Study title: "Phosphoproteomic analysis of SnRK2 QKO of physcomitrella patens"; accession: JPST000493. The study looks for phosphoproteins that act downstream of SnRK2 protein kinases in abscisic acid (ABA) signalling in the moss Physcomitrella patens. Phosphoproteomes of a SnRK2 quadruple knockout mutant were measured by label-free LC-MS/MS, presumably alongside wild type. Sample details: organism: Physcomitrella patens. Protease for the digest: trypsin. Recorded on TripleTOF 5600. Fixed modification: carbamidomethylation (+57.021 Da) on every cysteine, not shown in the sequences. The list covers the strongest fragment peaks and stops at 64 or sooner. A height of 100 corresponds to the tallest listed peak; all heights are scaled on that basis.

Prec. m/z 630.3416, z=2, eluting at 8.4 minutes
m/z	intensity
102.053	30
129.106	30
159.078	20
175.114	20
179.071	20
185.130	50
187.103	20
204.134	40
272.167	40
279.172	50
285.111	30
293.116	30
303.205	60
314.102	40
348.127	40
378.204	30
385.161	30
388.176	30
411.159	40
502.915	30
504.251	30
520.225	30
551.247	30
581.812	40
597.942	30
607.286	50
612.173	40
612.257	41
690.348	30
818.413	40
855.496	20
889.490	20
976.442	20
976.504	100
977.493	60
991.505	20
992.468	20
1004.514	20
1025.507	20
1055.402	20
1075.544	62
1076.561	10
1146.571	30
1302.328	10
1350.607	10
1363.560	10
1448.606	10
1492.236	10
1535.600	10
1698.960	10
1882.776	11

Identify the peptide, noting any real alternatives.
1) IAVSAQNSWVGK (0.99)

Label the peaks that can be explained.
185.130 b2; 204.134 y2; 303.205 y3; 690.348 y6; 818.413 y7; 976.504 y9; 1075.544 y10; 1146.571 y11

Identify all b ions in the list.
b2.

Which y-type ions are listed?
y2, y3, y6, y7, y9, y10 and y11.